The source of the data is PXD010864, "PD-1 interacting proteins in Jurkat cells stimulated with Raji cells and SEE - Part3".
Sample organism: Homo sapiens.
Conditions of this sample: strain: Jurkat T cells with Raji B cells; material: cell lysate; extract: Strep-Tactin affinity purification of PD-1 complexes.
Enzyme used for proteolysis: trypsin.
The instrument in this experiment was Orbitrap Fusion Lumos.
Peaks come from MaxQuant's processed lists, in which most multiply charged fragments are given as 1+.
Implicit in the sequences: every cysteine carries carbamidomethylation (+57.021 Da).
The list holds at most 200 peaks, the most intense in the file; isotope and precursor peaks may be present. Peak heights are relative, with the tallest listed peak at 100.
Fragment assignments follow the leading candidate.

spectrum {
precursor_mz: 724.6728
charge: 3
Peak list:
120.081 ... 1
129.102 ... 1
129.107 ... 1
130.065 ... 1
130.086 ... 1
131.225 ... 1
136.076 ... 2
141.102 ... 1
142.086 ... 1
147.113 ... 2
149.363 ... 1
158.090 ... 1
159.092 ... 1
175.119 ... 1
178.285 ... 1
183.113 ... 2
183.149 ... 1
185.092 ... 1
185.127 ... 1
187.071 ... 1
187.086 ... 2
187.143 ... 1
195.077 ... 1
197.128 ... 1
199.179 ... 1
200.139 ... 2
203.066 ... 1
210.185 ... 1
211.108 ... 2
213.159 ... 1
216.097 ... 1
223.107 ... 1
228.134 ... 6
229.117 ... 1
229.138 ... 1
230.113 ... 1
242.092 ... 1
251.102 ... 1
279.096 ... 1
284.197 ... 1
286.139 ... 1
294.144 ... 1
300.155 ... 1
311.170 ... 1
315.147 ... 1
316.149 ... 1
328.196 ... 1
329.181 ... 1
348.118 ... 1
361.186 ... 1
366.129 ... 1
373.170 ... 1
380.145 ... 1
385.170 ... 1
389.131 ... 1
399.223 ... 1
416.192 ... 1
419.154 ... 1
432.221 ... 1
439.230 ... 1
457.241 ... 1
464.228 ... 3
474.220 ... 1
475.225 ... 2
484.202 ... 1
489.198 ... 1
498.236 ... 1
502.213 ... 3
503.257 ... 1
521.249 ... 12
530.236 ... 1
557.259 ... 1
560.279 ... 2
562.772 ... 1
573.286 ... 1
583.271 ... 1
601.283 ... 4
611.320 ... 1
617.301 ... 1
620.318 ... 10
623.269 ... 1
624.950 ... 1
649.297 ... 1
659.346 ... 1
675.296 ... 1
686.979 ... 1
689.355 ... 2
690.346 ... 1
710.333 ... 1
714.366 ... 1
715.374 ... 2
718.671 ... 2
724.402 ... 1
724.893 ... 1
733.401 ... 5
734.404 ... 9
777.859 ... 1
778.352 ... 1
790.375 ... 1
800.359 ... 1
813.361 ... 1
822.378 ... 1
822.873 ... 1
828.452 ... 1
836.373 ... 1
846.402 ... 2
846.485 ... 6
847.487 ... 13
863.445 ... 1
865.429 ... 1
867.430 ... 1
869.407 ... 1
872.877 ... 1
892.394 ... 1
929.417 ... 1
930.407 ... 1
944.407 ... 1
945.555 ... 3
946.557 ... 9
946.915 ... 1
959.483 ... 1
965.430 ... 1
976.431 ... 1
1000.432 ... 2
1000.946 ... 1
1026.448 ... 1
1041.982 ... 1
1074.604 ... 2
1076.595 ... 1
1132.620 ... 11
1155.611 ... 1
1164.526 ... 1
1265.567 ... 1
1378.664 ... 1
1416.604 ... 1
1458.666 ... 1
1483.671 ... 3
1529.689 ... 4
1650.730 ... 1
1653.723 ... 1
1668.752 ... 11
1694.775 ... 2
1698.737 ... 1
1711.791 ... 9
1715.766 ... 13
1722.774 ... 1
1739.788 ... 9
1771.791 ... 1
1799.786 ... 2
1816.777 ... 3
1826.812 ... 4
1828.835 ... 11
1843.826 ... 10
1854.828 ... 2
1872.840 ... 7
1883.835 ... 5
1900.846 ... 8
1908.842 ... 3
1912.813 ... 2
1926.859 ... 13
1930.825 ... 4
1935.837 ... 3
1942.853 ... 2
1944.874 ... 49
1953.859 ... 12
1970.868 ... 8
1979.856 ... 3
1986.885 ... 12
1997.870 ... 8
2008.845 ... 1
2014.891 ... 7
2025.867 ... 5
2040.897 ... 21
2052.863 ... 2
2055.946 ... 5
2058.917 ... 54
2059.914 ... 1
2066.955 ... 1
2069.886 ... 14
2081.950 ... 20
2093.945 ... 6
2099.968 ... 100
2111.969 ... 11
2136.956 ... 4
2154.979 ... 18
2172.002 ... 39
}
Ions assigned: none
Top hit: unassigned
Observed mass: 2170.997 Da